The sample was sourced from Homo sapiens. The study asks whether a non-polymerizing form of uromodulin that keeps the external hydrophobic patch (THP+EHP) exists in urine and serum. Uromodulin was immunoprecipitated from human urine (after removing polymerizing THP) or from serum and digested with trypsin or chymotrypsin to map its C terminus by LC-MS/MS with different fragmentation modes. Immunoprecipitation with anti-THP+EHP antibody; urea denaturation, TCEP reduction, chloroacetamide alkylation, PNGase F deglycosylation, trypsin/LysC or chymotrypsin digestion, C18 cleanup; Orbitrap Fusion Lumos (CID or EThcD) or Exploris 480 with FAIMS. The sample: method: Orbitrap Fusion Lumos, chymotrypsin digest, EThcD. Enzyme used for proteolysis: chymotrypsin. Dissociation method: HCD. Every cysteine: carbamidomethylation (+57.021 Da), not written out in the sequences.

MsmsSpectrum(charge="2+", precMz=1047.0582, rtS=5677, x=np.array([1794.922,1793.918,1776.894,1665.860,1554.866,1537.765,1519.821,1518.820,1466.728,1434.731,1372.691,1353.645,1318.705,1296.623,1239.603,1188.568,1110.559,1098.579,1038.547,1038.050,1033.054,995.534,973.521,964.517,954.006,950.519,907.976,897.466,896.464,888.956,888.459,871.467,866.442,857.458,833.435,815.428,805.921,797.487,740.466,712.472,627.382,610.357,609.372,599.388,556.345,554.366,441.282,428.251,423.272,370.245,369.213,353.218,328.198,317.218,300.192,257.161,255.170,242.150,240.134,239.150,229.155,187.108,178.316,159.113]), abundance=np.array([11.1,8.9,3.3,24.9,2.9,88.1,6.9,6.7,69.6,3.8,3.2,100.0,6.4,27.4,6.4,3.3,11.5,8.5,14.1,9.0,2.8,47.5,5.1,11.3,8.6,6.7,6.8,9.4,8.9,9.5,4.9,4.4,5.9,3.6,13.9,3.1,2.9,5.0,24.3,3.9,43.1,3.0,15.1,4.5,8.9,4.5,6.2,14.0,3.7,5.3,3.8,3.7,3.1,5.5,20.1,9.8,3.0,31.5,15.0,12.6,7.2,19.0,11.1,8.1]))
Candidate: SVIQKALGGEDVRVTCTLF
Estimated probability: 99%
Modifications: only the fixed ones; Monoisotopic mass: 2092.0987 Da; Bonds covered: 14 of 18; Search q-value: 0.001; Measured neutral mass: 2092.102 Da; Stretches of unproven order: S1-V2, R13-C16
Peak annotations: y7 = 896.464 | y8 = 995.534 | y9 = 1110.559 | y10 = 1239.603 | y11 = 1296.623 | y12 = 1353.645 | y13 = 1466.728 | y14 = 1537.765 | y15 = 1665.860 | y15²⁺ = 833.435 | y16 = 1793.918 | y16²⁺ = 897.466 | y17²⁺ = 954.006 | b2 = 187.108 | b3 = 300.192 | b4 = 428.251 | b5 = 556.345 | b6 = 627.382 | b7 = 740.466 | b8 = 797.487 | b11 = 1098.579 | b16²⁺ = 857.458 | b17²⁺ = 907.976 | b18²⁺ = 964.517 | y16-NH3 = 1776.894 | y16-H2O²⁺ = 888.459 | y16-NH3²⁺ = 888.956 | b6-H2O = 609.372 | b6-NH3 = 610.357 | a2 = 159.113 | a6 = 599.388 | a7 = 712.472 | precursor-H2O²⁺ = 1038.050 | precursor-NH3²⁺ = 1038.547 | int. IQ = 242.150 | int. QK = 257.161 | int. QKA = 328.198 | int. IQK = 370.245 | int. IQKA = 441.282 | y16+i = 1794.922